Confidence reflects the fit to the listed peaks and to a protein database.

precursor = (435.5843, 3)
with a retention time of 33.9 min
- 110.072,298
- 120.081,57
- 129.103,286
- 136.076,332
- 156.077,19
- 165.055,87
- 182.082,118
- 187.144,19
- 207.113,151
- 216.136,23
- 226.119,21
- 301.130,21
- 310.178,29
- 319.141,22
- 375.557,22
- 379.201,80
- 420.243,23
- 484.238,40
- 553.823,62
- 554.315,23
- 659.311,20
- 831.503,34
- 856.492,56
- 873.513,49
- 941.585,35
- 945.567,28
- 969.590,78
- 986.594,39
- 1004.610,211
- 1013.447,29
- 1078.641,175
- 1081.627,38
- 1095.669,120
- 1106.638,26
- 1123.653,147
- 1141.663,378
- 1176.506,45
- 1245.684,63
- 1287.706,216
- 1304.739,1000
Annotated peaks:
m/z 182.082: y1 +Y
m/z 319.141: y2 +H
m/z 873.513: b6
m/z 986.594: b7 +L
m/z 1123.653: b8 +H
m/z 301.130: y2-18
m/z 856.492: b6-17
m/z 969.590: b7-17
m/z 1106.638: b8-17
m/z 553.823: b8-17^2+
m/z 420.243: a3
m/z 110.072: H immonium
m/z 136.076: Y immonium
Putative IDs:
1) RQYLRRLHY 0.90
Molecular formula: C59H93N21O13; Precursor error: +3.7 ppm; Bond coverage: 3 of 8; Source protein: Ras GTPase-activating-like protein IQGAP3 (IQGAP3, Q86VI3); Organism: Homo sapiens; Residues whose order the peaks leave open: R1-R6

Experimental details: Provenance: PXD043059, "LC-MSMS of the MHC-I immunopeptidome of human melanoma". Organism: Homo sapiens. Experimental condition: extract: MHC class I immunoprecipitated peptides. Which protease was used? None; the peptides were measured undigested. The instrument was orbitrap.